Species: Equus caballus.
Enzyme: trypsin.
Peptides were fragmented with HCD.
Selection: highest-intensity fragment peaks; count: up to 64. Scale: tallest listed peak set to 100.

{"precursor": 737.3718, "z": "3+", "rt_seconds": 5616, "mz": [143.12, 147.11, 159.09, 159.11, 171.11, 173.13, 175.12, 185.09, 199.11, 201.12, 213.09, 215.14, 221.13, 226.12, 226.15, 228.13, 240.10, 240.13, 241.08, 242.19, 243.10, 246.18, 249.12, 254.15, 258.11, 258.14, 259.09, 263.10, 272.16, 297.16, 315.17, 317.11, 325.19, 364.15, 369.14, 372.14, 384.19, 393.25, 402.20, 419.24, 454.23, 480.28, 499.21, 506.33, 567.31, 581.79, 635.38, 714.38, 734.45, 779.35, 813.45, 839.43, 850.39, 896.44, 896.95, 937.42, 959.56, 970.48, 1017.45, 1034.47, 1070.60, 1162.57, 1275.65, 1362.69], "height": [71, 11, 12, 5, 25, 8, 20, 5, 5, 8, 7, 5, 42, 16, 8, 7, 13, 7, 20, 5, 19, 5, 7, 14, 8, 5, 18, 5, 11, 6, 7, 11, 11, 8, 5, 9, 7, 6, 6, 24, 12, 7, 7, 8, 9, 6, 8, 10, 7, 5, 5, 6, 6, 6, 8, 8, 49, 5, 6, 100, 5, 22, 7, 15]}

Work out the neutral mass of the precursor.
It comes to 2209.094 Da, via (m/z − 1.00728) × 3.

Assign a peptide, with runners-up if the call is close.
1) GITFDSGGISIKPSANMDLMR (prob. 99%)

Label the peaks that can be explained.
1034.47 y(9)
143.12 a(2)
221.13 TF-CO internal
171.11 b(2)
419.24 y(3)
1162.57 y(10)
175.12 y(1)
1362.69 y(12)
254.15 b(3)-H2O
317.11 DSGG internal
272.16 b(3)
937.42 y(8)
201.12 IS internal
226.15 KP internal
364.15 TFD internal
896.95 b(18)++ 13C
173.13 IS-CO internal
240.13 GIS-H2O internal
249.12 TF internal
315.17 SGGI internal
1275.65 y(11)
228.13 GGI internal
896.44 b(18)++
850.39 y(7)
1017.45 y(9)-NH3
581.79 y(10)++
263.10 FD internal
779.35 y(6)
185.09 PS internal
242.19 IK internal
258.14 GIS internal
215.14 IT internal